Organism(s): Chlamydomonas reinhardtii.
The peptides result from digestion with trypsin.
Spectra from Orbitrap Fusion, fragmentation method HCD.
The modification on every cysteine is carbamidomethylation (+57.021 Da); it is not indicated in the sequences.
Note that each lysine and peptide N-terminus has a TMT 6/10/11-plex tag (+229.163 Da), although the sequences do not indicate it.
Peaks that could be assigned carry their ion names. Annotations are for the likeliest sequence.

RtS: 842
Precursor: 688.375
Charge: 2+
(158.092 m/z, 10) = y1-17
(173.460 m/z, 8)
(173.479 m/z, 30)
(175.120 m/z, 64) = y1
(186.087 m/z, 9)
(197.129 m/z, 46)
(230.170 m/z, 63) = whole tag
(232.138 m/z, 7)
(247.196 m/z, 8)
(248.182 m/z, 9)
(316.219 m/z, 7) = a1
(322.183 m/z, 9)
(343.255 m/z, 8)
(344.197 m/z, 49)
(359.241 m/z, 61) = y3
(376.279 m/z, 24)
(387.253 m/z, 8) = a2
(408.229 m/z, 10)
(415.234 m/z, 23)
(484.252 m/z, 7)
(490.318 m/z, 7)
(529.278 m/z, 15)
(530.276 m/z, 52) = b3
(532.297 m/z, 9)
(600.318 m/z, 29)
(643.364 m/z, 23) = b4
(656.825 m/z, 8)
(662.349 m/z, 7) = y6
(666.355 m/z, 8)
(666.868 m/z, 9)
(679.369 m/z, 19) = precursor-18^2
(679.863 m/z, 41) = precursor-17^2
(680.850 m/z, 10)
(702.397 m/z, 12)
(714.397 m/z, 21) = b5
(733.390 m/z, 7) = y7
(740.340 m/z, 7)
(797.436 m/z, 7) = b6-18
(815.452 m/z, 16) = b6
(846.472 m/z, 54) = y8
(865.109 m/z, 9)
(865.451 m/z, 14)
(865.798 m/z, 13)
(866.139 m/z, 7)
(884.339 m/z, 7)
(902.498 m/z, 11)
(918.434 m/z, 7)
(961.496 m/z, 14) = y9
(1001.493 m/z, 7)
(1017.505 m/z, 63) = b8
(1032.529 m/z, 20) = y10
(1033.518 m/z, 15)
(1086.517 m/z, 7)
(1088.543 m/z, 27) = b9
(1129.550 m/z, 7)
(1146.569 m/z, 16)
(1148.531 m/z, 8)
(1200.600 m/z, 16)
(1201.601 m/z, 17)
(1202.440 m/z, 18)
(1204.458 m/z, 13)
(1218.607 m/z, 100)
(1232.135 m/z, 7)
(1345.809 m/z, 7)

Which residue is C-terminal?
That is arginine (R).

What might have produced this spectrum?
{"NADLATSDALR": "very high, 99%"}

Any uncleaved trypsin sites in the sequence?
No missed cleavages.